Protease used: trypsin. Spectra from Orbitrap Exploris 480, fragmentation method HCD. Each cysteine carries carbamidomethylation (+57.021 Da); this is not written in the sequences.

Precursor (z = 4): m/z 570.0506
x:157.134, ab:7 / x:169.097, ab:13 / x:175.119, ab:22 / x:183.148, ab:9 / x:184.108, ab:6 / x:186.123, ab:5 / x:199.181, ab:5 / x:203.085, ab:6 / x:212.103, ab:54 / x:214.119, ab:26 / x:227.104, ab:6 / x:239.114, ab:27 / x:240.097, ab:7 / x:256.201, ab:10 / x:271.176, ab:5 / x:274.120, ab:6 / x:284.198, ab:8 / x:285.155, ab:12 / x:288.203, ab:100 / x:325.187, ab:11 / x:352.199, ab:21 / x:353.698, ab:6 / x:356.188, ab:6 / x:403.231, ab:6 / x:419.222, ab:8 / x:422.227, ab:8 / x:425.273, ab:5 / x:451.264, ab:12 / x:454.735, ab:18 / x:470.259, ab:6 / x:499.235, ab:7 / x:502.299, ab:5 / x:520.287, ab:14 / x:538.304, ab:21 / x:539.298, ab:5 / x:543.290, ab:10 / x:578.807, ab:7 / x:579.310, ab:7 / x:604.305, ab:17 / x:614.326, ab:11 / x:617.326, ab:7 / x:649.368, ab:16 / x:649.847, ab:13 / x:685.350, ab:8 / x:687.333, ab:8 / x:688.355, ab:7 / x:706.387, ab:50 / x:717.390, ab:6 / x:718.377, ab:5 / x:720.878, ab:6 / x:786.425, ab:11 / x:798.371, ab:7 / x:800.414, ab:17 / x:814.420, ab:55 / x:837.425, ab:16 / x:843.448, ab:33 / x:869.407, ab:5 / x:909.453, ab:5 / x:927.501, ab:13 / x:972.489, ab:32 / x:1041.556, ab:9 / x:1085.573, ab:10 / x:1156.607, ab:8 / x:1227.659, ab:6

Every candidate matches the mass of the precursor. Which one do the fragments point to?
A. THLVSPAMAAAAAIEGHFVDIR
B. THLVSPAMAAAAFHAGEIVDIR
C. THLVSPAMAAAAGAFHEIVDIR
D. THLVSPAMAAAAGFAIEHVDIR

It's A: THLVSPAMAAAAAIEGHFVDIR.

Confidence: 99%
Peak annotations: internal PA at 169.097, y1 at 175.119, internal AM at 203.085, internal AAA at 214.119, b2 at 239.114, y2-NH3 at 271.176, internal AMA at 274.120, internal AAAA at 285.155, y2 at 288.203, y5²⁺ at 325.187, b3 at 352.199, b7²⁺ at 353.698, y3 at 403.231, b8²⁺ at 419.222, y7²⁺ at 422.227, b4 at 451.264, b9²⁺ at 454.735, y4 at 502.299, b5-H2O at 520.287, b5 at 538.304, y9²⁺ at 543.290, y10²⁺ at 578.807, y10²⁺+i at 579.310, y11²⁺ at 614.326, y5 at 649.368, y12²⁺ at 649.847, b7 at 706.387, y14²⁺ at 720.878, y6 at 786.425, b8 at 837.425, y7 at 843.448, y8 at 972.489, y9 at 1085.573, y10 at 1156.607, y11 at 1227.659